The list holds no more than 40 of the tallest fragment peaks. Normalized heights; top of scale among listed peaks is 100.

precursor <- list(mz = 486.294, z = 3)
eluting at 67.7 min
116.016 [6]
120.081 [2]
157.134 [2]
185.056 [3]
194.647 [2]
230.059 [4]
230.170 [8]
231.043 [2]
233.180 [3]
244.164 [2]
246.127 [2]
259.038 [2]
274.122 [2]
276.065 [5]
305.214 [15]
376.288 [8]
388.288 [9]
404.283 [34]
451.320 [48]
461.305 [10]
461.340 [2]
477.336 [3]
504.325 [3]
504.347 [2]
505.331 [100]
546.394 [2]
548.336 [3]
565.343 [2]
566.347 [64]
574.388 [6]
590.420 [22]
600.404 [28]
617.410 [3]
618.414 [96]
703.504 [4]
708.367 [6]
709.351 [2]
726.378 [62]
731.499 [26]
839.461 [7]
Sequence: (tmtpro)-VTILC(cam)DK(tmtpro)
Reliability: confident
Lower-ranked matches: none in contention
Mods: a TMTpro tag on the N-terminus, carbamidomethylation on C5 and a TMTpro tag on K7 | Bonds covered: 6 of 6 | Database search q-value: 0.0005
Fragment annotation: int(LC(cam)-28) at 246.127; int(LC(cam)) at 274.122; int(C(cam)D) at 276.065; tag ion at 305.214; a(1) at 376.288; b(1) at 404.283; y(1) at 451.320; a(2) at 477.336; b(2) at 505.331; y(2)-18 at 548.336; y(2) at 566.347; a(3) at 590.420; b(3)-18 at 600.404; b(3) at 618.414; a(4) at 703.504; y(3)-18 at 708.367; y(3)-17 at 709.351; y(3) at 726.378; b(4) at 731.499; y(4) at 839.461

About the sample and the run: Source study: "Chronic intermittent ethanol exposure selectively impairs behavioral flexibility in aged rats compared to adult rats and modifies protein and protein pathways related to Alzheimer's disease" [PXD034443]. Sample origin: Rattus norvegicus. Protein cleavage by trypsin. MS instrument: Q Exactive HF.